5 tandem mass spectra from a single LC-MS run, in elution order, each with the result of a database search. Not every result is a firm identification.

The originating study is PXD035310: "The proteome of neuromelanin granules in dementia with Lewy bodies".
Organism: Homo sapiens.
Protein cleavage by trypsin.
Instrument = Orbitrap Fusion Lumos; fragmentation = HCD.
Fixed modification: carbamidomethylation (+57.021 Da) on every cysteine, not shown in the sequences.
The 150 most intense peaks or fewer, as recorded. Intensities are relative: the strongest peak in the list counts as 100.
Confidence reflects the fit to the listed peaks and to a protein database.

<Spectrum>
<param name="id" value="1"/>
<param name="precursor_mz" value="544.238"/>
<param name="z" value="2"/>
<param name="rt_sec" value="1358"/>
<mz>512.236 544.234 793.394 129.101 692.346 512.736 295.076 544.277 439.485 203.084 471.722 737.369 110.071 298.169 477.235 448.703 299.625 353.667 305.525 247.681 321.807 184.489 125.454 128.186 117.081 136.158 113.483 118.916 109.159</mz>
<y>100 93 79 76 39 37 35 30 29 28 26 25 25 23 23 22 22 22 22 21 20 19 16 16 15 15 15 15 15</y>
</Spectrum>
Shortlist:
1. M(+15.99)M(+15.99)TGGFFHK: 0.90
Monoisotopic mass: 1086.4627 Da
Explained intensity: 53%
Precursor neutral mass: 1086.461 Da
Residues the ladder does not order: G4-K9
Peak assignments: immonium H (110.071); y(1)-H2O (129.101); b(2) (295.076); prec-CH4SO^2+ (512.236); prec-CH4SO^2+ iso1 (512.736); prec^2+ (544.234); y(6) (692.346); y(7) (793.394)

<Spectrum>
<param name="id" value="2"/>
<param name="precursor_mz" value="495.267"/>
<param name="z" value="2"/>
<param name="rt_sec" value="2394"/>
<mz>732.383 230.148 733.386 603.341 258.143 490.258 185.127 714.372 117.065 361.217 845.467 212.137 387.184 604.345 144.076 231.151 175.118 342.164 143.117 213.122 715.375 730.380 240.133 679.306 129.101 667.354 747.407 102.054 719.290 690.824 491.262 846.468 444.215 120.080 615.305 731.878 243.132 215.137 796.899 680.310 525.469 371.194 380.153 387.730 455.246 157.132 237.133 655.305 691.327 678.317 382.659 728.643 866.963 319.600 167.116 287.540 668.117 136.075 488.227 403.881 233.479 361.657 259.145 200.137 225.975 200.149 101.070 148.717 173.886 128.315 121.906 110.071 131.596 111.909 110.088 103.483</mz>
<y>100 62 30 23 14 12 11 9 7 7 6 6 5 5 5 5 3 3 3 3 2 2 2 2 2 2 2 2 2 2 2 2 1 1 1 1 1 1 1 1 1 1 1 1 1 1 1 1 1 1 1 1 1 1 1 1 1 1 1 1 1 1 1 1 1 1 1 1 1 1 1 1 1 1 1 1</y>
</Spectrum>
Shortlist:
1. KEELLDSR: 0.90
Monoisotopic mass: 988.5189 Da
Explained intensity: 72%
Precursor neutral mass: 988.519 Da
Residues the ladder does not order: K1-E2, L5-S7
Peak assignments: immonium E (102.054); y(1) (175.118); internal EL-CO (215.137); a(2) (230.148); a(2) iso1 (231.151); b(2)-H2O (240.133); internal EL (243.132); b(2) (258.143); b(2) iso1 (259.145); b(3) (387.184); y(4) (490.258); y(4) iso1 (491.262); y(5) (603.341); y(5) iso1 (604.345); y(6)-H2O (714.372); y(6)-H2O iso1 (715.375); y(6) (732.383); y(6) iso1 (733.386)

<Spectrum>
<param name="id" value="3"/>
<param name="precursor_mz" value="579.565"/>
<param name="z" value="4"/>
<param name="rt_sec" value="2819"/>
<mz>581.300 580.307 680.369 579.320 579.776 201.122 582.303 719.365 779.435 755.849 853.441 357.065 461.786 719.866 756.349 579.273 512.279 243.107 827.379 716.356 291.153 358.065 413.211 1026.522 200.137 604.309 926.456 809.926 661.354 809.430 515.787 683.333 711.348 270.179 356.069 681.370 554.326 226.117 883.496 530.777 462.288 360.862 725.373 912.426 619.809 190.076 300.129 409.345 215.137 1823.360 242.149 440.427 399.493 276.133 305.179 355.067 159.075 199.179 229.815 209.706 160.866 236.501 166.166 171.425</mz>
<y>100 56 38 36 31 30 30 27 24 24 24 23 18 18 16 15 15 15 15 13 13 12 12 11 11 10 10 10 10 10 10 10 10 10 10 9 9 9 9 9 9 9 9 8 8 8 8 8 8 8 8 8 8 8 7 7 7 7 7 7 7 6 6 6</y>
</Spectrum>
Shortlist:
1. NQGLVVSGPVKDQDVVVPEHAK: 0.90
Monoisotopic mass: 2314.2281 Da
Explained intensity: 41%
Precursor neutral mass: 2314.231 Da
Residues the ladder does not order: N1-Q2, V6-S7, G8-D14, P18-K22
Peak assignments: y(2)-H2O (200.137); y(2)-NH3 (201.122); b(2) (243.107); internal GLV (270.179); y(5)^2+ (291.153); b(3) (300.129); b(4) (413.211); b(5) (512.279); y(5) (581.300); y(5) iso1 (582.303); y(6) (680.369); y(6) iso1 (681.370); internal PVKDQD (683.333); b(14)^2+ (719.365); b(14)^2+ iso1 (719.866); y(7) (779.435); y(15)^2+ (809.430); y(15)^2+ iso1 (809.926)

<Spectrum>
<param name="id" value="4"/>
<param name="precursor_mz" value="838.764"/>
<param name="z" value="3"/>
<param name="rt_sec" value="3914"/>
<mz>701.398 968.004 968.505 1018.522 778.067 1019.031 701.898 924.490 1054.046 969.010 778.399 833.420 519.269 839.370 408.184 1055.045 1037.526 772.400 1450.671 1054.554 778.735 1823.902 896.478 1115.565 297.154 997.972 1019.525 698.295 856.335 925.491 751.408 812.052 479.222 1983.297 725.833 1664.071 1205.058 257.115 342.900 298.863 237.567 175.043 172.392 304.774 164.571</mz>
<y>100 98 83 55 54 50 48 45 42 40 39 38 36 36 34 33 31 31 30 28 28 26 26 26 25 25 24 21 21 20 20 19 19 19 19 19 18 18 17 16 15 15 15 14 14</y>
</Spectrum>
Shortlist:
1. (-17.03)-QAPQATSGLM(+15.99)EPPGPSTPIVQRPR: 0.60
2. something else: 0.40
Precursor neutral mass: 2513.270 Da
Peak assignments: internal APQ (297.154); b(4) (408.184); b(5) (479.222); y(13)^2+ (701.398); y(13)^2+ iso1 (701.898); y(22)^3+ (778.067); y(22)^3+ iso1 (778.399); y(22)^3+ iso2 (778.735); y(17)^2+ (924.490); y(18)^2+ (968.004); y(18)^2+ iso1 (968.505); y(18)^2+ iso2 (969.010); y(19)^2+ (1018.522); y(19)^2+ iso1 (1019.031); y(19)^2+ iso2 (1019.525); y(20)^2+ (1054.046); y(20)^2+ iso1 (1054.554)

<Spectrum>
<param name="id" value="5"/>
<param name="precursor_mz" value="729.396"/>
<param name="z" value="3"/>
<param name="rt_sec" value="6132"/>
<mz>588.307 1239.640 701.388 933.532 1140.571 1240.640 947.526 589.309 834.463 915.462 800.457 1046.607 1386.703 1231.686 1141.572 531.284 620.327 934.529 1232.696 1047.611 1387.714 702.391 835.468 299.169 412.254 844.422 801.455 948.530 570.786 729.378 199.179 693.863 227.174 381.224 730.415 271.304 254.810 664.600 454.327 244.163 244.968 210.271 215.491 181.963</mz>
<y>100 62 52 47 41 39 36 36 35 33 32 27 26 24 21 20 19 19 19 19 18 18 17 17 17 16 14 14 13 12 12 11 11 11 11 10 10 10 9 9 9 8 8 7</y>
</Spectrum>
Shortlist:
1. (-17.03)-QRLPGPPDAPGAVFVLGGEGLR: 0.90
Monoisotopic mass: 2185.1644 Da
Explained intensity: 63%
Precursor neutral mass: 2185.166 Da
Residues the ladder does not order: Q1-L3, P4-D8, P10-A12, G18-R22
Peak assignments: b(3) (381.224); y(5) (531.284); b(12)^2+ (570.786); y(6) (588.307); y(6) iso1 (589.309); b(13)^2+ (620.327); b(14)^2+ (693.863); y(7) (701.388); y(7) iso1 (702.391); y(8) (800.457); y(8) iso1 (801.455); b(8) (844.422); b(9) (915.462); y(9) (947.526); y(9) iso1 (948.530); b(12) (1140.571); b(12) iso1 (1141.572); b(13) (1239.640); b(13) iso1 (1240.640); b(14) (1386.703); b(14) iso1 (1387.714)
Looks chimeric with: LIGQIVSSITASLR (2+, m/z 729.44): b(2) (227.174); b(4) (412.254); y(8) (834.463); y(9) (933.532); y(10) (1046.607); y(12) (1231.686)